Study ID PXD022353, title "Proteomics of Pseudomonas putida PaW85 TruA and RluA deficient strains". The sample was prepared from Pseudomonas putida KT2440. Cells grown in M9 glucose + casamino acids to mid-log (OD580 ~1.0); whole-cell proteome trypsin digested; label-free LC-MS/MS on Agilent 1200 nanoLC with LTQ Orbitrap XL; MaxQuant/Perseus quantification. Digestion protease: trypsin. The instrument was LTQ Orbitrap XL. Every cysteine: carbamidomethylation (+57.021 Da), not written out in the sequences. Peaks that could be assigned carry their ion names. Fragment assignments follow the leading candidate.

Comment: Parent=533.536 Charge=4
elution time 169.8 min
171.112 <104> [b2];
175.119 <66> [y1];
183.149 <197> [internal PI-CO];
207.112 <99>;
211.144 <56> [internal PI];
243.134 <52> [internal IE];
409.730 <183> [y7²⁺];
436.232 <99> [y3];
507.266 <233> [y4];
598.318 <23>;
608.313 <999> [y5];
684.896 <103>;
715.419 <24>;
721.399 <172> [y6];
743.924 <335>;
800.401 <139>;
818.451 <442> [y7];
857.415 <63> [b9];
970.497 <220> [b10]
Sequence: GLMAKPDGSIIETPITANFR (high)
Modified residues: none; Chemical formula: C94H155N25O29S; Protein match: DNA-directed RNA polymerase subunit beta' (rpoC, Q88QP1); Location: 745-764; Taxon: Pseudomonas putida; Measured neutral mass: 2130.115 Da; Stretches of unproven order: G1-L2, M3-S9, I11-T13, N18-F19